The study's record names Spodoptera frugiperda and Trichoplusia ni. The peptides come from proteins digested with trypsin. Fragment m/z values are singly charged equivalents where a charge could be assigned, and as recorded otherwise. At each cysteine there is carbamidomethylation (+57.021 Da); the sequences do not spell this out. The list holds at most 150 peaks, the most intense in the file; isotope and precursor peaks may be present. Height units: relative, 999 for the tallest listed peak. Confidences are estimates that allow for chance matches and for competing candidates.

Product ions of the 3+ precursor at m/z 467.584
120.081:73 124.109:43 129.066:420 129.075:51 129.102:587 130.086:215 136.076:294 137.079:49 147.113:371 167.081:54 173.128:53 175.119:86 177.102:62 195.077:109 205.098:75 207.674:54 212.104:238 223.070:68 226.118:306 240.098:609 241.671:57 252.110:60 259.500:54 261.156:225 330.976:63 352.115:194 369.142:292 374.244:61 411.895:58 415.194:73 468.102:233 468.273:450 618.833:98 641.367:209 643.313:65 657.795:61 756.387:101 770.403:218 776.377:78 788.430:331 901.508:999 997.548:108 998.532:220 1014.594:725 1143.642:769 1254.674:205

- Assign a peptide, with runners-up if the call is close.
  1. EQELLREELNK [99%]

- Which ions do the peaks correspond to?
  901.508 -> y7, 1143.642 -> y9, 1014.594 -> y8, 240.098 -> b2-H2O, 129.102 -> y1-H2O, 147.113 -> y1, 788.430 -> y6, 369.142 -> b3-H2O, 261.156 -> y2, 770.403 -> y6-H2O, 130.086 -> y1-NH3, 1254.674 -> y10-NH3, 415.194 -> REE internal, 374.244 -> y3